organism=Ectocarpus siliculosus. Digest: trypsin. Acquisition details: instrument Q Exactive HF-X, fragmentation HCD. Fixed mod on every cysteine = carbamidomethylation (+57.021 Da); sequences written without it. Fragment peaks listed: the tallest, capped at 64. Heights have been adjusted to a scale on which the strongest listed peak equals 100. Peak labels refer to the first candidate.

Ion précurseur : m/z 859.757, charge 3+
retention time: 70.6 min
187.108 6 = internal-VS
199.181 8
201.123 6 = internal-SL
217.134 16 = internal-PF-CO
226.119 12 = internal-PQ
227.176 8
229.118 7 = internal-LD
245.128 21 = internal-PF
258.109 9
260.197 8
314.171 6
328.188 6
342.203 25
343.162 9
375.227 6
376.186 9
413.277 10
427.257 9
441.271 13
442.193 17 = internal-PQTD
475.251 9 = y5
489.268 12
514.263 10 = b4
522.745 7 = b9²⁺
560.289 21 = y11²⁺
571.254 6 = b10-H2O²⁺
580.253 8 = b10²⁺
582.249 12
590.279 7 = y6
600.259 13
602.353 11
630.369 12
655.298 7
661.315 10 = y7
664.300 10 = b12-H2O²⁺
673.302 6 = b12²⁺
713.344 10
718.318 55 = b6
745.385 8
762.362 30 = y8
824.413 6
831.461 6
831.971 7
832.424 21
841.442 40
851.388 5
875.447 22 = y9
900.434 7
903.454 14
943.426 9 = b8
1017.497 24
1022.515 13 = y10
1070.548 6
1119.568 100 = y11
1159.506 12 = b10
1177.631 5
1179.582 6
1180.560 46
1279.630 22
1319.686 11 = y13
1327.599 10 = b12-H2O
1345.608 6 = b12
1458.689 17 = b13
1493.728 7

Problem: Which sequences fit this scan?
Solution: RELDGM(ox)PQTDVSLPFITADSSGPK - very strong, 99%

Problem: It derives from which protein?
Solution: Heat shock protein 70 (Hsp, D8LBY7), residues 311 to 334.

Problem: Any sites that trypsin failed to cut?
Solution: Missed after R1; count 1.

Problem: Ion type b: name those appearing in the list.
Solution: b4, b6, b8, b9, b10, b12 and b13.